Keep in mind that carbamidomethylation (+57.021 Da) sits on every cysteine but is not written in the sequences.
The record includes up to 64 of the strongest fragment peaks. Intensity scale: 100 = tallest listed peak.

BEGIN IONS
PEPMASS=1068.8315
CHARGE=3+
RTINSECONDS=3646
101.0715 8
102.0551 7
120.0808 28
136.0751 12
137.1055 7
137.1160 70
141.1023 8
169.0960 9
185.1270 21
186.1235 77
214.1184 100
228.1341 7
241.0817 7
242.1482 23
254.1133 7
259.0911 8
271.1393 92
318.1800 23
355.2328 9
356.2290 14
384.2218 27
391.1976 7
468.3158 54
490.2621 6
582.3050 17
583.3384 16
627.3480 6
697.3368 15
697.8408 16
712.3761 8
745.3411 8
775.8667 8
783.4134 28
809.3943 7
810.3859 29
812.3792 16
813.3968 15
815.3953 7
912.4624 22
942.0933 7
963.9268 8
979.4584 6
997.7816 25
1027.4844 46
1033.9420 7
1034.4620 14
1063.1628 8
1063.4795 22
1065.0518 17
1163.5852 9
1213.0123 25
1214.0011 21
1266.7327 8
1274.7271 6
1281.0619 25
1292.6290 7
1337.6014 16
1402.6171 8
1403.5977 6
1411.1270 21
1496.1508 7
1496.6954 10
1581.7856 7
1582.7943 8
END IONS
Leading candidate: NVGIFLK[+8.0142]NEDEEEEEEEK[+8.0142]DEAEDLLGR[+10.0083] [confident, 99%]
Modifications: a heavy SILAC label on K7, a heavy SILAC label on K18 and a heavy SILAC label on R27
Formula: C115[13C]18H208N26[15N]8O56
Error: -3.5 ppm
Explained intensity: 65%
Cleavages seen: 19 of 26
From protein: FACT complex subunit SPT16 (SUPT16H, Q9Y5B9)
Taxon: Homo sapiens
Residues whose order the peaks leave open: N1-V2, N8-D10
Matched peaks: 102.0551 Imm-E | 120.0808 Imm-F | 185.1270 y1 | 186.1235 a2 | 214.1184 b2 | 241.0817 int EE-H2O | 242.1482 y2 | 254.1133 b3-NH3 | 259.0911 int EE | 271.1393 b3 | 318.1800 int GIF | 355.2328 y3 | 356.2290 a4 | 384.2218 b4 | 468.3158 y4 | 582.3050 y10++ | 583.3384 y5 | 627.3480 b6-NH3 | 712.3761 y6 | 775.8667 y13++ | 783.4134 y7 | 912.4624 y8 | 1027.4844 y9 | 1033.9420 y17++ | 1063.1628 precursor-NH3+++ | 1163.5852 y10 | 1213.0123 y20++ | 1281.0619 y21++ | 1292.6290 y11 | 1337.6014 y22++ | 1402.6171 y23-NH3++ | 1411.1270 y23++

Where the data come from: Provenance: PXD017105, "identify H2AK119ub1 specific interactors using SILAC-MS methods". The sample originates from Homo sapiens. Conditions of this sample: strain: HEK293T; material: nuclear extract pull-down; extract: mononucleosome pull-down, in-gel digest; bait: H2AK119ub1 mononucleosome and unmodified H2A mononucleosome mixed. Cleaved with trypsin. The mass spectrometer used was Q Exactive, with HCD as the fragmentation method.